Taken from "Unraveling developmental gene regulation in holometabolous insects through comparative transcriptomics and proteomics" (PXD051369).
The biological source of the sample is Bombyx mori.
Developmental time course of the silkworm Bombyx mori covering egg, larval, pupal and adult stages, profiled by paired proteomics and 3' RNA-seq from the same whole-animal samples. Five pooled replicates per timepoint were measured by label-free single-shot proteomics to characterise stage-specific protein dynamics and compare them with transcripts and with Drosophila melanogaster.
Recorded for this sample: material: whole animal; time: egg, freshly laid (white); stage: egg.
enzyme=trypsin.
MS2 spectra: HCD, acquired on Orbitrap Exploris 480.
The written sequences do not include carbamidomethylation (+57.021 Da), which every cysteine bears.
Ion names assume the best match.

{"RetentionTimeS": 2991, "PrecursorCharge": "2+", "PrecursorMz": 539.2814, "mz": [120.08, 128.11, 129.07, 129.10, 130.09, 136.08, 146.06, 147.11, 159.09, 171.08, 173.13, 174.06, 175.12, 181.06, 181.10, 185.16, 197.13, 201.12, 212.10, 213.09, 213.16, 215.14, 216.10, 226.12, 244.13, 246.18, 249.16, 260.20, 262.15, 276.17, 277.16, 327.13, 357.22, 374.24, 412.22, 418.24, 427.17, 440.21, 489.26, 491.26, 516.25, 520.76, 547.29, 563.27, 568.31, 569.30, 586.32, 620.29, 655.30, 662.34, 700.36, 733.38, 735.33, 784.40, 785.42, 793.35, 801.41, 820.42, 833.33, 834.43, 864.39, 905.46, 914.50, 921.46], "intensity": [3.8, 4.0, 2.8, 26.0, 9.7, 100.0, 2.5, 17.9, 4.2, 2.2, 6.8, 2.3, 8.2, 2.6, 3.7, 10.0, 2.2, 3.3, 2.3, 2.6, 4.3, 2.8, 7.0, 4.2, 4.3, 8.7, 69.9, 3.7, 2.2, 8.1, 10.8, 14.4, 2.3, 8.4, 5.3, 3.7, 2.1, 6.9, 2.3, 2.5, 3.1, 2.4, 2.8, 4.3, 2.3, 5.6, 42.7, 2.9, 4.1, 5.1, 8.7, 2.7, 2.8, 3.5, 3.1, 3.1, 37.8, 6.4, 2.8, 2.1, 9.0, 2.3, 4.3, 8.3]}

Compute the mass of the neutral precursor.
Applying (m/z − 1.00728) × 2 yields 1076.548 Da.

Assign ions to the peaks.
147.11 [y1]; 260.20 [y2]; 374.24 [y3]; 586.32 [y5]; 700.36 [y6]; 801.41 [y7]; 914.50 [y8]; 277.16 [b2]; 129.10 [y1-H2O]; 130.09 [y1-NH3]; 357.22 [y3-NH3]; 568.31 [y5-H2O]; 569.30 [y5-NH3]; 249.16 [a2]; 197.13 [internal IT-H2O]; 212.10 [internal NP]; 213.09 [internal PD]; 215.14 [internal IT]; 216.10 [internal TN]; 327.13 [internal NPD]; 440.21 [internal PDNL]; 136.08 [immonium Y]

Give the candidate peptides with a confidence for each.
#1 YITNPDNLK: 0.99
Probably mixed in: VTWDGHTSSVEAATR/3 at m/z 539.59, with 175.12 [y1]; 201.12 [b2]; 276.17 [y2]; 418.24 [y4]; 547.29 [y5]; 733.38 [y7]; 820.42 [y8]; 921.46 [y9]